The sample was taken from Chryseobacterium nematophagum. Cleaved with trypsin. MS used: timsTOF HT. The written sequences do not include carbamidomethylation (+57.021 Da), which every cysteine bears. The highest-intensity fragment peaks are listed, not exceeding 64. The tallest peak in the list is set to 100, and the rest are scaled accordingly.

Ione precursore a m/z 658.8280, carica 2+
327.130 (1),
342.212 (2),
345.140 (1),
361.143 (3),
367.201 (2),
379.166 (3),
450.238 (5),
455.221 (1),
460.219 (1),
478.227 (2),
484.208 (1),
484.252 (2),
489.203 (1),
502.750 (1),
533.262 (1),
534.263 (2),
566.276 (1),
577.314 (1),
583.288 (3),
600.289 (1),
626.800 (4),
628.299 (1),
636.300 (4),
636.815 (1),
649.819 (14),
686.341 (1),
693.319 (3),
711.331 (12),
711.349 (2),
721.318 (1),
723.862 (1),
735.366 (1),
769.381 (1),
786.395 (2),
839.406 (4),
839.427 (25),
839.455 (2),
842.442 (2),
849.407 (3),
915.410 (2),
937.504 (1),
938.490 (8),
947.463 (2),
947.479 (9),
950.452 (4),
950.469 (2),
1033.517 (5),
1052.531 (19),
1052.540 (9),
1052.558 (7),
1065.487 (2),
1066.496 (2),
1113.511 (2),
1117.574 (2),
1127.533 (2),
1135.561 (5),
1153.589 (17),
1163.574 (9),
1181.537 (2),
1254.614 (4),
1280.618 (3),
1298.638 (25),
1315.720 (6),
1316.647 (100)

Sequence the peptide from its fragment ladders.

The precursor has m/z 658.8280 and charge 2+, which gives a neutral mass of 1315.641 Da.

y ladder, read from the C-terminal end, beginning with water plus a proton (19.018):
y? 367.201: +348.183 = an unassigned stretch
y? 711.331: +344.130 = an unassigned stretch
y? 839.427: +128.096 = K
y? 938.490: +99.063 = V
y? 1052.540: +114.050 = N
y? 1153.589: +101.049 = T
What is left from the last y ion to MH+: 163.06 = Y

The b ladder begins at 1.007 (a proton) and is read from the N-terminus:
b? 379.166: +378.159 = an unassigned stretch
b? 478.227: +99.061 = V
b? 735.366: +257.139 = tentatively E + K, or R + T, order unknown
b? 849.407: +114.041 = N
b? 950.452: +101.045 = T
b? 1113.511: +163.059 = Y
Gap from the last b ion to MH+ - H2O: 185.13 = tentatively G + K, order unknown

From b 735.366, y 711.331 and the neutral mass: 129.04 = E

What the steps support is YTNVKENTY[185.13]; they leave the rest open.

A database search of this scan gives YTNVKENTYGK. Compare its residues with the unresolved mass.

185.13: GK, 185.116 by calculation
Calculated mass 1315.641 Da; observed 1315.641 Da.

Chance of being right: 0.99
Peaks accounted for: int(ENT-18) (327.130), int(NVK) (342.212), int(ENT) (345.140), y3 (367.201), b3 (379.166), y4-18 (450.238), b4-18 (460.219), b4 (478.227), precursor-18^2+ (649.819), y6-18 (693.319), y6 (711.331), b6 (735.366), y7 (839.427), b7 (849.407), y8 (938.490), b8 (950.452), y9 (1052.540), b9 (1113.511), y10-18 (1135.561), y10 (1153.589), precursor (1316.647)